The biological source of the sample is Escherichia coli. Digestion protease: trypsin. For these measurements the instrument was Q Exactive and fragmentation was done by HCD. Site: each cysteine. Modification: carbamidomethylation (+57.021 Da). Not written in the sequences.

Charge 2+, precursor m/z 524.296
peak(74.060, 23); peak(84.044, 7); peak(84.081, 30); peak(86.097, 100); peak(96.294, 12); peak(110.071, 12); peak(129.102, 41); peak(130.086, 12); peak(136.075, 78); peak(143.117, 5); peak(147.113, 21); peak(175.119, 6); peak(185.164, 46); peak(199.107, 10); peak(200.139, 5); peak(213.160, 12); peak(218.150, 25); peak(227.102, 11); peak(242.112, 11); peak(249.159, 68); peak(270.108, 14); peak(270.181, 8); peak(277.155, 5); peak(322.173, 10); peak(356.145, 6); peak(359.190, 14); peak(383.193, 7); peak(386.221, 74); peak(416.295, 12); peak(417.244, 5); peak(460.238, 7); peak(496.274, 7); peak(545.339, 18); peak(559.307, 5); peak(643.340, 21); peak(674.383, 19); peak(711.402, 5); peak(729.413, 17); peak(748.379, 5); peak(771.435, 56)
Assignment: YIPEELRK (confidence 99%)
PTMs: none
Elemental formula: C48H78N12O14
Intensity explained: 67%
Cleavages seen: 5 of 7
Source protein: Fumarate hydratase class I, aerobic (fumA, Q8X4P8)
Precursor neutral mass: 1046.577 Da
Annotated peaks:
ion	m/z
immonium E-H2O	84.044
immonium K-NH3	84.081
immonium L/I	86.097
y1-H2O	129.102
y1-NH3	130.086
immonium Y	136.075
y1	147.113
PE-CO internal	199.107
PE internal	227.102
a2	249.159
b2	277.155
PEE internal	356.145
y6²⁺	386.221
y3	416.295
y4	545.339
y5	674.383
y6	771.435